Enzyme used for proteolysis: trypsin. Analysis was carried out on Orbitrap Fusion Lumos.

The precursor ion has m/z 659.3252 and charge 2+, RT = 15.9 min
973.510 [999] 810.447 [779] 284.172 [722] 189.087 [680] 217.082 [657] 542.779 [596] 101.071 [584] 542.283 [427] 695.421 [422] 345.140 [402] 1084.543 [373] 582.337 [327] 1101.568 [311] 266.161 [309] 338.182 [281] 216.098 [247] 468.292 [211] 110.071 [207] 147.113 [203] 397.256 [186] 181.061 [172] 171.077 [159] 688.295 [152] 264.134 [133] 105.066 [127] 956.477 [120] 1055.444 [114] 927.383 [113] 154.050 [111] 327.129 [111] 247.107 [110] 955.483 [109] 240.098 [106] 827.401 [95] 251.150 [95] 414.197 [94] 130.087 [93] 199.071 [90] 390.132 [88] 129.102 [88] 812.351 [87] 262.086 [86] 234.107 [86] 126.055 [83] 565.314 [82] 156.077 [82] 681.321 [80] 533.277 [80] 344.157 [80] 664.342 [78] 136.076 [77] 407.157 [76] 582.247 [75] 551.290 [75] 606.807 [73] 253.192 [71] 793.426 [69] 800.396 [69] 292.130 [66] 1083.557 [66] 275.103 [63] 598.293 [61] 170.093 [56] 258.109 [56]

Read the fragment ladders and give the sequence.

Precursor (2+) at m/z 659.3252: neutral mass 1316.636 Da.

y ladder, starting at 19.018 for water plus a proton, read from the C-terminus:
y1 147.113: +128.095 = K
y2 284.172: +137.059 = H
y3 397.256: +113.084 = L/I
y4 468.292: +71.036 = A
y5 582.337: +114.045 = N
y6 695.421: +113.084 = L/I
y7 810.447: +115.026 = D
y8 973.510: +163.063 = Y
y9 1101.568: +128.058 = Q
Between the last y ion and the whole peptide (MH+): 216.08 = a gap that fits D + T, or E + S (order open)

b ladder, read from the N-terminal end, beginning with a proton (1.007):
b2 217.082: +216.075 = a gap that fits D + T, or E + S (order open)
b3 345.140: +128.058 = Q

Reading, N- to C-terminus: [216.075 Da]QYDLNALHK (unresolved stretches are given as masses). L stands for leucine or isoleucine, which have the same mass.

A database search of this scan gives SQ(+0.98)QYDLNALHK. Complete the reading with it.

- SQ(+0.98): calculated 216.075, observed 216.075
Total: 1316.636 Da calculated, 1316.636 Da from the precursor.

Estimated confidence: high, 98%
Matched peaks:
  101.07 imm. Q
  110.07 imm. H
  129.10 y1-H2O
  130.09 y1-NH3
  136.08 imm. Y
  147.11 y1
  189.09 a2
  199.07 b2-H2O
  217.08 b2
  251.15 LH internal
  258.11 Q(+0.98)Q internal
  264.13 QY-CO internal
  266.16 y2-H2O
  284.17 y2
  292.13 QY internal
  327.13 b3-H2O
  345.14 b3
  397.26 y3
  407.16 QYD internal
  414.20 DLNA internal
  468.29 y4
  542.28 y9-H2O++
  542.78 y9-NH3++
  551.29 y9++
  565.31 y5-NH3
  582.34 y5
  606.81 y10-H2O++
  695.42 y6
  793.43 y7-NH3
  810.45 y7
  956.48 y8-NH3
  973.51 y8
  1083.56 y9-H2O
  1084.54 y9-NH3
  1101.57 y9